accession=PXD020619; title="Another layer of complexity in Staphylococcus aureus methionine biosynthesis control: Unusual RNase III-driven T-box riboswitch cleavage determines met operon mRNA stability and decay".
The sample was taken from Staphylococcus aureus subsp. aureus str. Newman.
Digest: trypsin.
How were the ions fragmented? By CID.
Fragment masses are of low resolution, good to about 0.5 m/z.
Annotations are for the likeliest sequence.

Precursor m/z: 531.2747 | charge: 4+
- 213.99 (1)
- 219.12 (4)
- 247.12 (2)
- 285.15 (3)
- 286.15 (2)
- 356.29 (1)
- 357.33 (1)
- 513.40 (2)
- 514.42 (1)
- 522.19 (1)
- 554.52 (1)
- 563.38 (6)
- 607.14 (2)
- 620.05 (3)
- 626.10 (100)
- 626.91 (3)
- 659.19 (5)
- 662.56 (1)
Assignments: 563.38 (y14 3+), 626.10 (y16 3+ +GM), 247.12 (b2 +FV), 219.12 (a2)
Best hit: FVGMSEK(+8.01)LDGLELFHPER(+10.01)
Estimated probability: 0.85
PTMs: a heavy SILAC label on K7 and a heavy SILAC label on R18
Theoretical neutral mass: 2121.0684 Da
Intensity explained: 80%
Bond coverage: 2 of 17
Organism: Staphylococcus aureus
Observed mass: 2121.070 Da
Order taken from the database: F1-V2, G3-M4, S5-R18